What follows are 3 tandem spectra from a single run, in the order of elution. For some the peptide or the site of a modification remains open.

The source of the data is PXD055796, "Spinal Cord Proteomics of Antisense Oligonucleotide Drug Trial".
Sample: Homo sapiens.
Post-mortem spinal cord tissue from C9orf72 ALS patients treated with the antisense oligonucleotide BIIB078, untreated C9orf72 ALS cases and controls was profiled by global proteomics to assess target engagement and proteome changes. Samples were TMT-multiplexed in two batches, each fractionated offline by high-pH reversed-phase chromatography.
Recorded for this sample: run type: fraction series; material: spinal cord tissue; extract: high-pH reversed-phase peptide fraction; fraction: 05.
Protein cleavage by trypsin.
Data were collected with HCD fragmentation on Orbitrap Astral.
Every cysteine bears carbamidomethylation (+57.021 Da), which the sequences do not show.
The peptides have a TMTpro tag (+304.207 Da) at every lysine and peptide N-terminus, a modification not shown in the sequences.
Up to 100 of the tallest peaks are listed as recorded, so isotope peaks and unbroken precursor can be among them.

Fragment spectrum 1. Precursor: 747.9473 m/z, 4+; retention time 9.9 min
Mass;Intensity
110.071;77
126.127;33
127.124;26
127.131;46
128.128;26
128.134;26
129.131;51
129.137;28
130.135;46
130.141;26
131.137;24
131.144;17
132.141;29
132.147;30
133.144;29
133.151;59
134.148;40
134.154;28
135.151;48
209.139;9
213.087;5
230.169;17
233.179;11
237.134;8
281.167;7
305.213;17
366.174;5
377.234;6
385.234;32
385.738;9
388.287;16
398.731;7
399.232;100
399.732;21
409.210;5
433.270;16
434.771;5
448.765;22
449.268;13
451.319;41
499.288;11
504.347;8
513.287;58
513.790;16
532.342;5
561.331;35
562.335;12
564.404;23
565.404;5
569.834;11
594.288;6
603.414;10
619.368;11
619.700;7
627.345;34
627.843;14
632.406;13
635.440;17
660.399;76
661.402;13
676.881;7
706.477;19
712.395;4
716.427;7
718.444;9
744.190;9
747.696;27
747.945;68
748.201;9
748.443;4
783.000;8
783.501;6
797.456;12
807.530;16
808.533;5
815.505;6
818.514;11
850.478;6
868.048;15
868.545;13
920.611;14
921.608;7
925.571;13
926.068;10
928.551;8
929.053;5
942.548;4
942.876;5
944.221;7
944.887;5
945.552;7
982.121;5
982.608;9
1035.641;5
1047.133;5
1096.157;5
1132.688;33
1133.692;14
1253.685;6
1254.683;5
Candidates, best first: no confident match

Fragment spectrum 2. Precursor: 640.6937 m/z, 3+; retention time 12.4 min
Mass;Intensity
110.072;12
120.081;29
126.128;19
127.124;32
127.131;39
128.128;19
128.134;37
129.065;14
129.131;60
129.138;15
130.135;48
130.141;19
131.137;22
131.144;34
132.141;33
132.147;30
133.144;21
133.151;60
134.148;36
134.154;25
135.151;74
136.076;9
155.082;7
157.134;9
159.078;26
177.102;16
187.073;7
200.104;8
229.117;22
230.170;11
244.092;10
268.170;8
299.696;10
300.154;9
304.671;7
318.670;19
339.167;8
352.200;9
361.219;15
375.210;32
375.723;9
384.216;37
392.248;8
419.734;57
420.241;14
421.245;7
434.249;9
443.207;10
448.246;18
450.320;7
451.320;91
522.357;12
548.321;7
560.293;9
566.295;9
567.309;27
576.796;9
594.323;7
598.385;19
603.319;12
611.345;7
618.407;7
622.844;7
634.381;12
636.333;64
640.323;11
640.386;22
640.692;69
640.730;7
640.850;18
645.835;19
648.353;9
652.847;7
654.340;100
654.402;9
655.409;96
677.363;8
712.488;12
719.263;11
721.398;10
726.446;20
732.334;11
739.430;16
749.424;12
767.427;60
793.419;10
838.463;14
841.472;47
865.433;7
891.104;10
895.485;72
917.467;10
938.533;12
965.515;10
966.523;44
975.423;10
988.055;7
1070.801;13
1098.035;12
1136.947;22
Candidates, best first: no confident match

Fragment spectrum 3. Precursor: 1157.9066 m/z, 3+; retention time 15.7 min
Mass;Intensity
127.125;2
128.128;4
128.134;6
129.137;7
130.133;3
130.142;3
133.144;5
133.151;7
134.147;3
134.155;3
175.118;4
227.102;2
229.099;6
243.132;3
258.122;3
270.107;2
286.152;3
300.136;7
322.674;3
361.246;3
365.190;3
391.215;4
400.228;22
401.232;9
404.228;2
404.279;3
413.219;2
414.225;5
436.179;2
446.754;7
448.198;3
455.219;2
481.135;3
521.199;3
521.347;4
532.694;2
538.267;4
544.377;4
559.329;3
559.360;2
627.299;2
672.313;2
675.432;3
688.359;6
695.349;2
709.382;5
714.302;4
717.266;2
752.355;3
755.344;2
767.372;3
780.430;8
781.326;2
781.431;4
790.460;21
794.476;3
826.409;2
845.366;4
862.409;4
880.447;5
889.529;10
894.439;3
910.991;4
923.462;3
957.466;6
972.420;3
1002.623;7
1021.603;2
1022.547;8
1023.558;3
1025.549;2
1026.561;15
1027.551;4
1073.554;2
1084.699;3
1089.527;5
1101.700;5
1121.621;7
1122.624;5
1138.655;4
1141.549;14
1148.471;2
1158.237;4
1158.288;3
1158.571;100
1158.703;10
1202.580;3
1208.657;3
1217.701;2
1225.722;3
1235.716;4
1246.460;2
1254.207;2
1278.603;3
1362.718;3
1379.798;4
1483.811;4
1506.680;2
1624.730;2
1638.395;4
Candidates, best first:
#1 AFADALEVIPMALSENSGM(ox)NPIQTM(ox)TEVR (prob. 0.60)
#2 AFADALEVIPM(ox)ALSENSGMNPIQTM(ox)TEVR (prob. 0.25)
The doubt is over which residue is modified.
Species: Homo sapiens
Identified fragments, assuming the first:
127.125,reporter
128.128,reporter
128.134,reporter
129.137,reporter
130.133,reporter
130.142,reporter
133.144,reporter
133.151,reporter
134.147,reporter
134.155,reporter
175.118,y1
688.359,y6-64
709.382,b4
752.355,y6
780.430,b5
781.431,b5 iso1
862.409,y7-18
1022.547,b7
1023.558,b7 iso1
1026.561,y9-64
1121.621,b8
1122.624,b8 iso1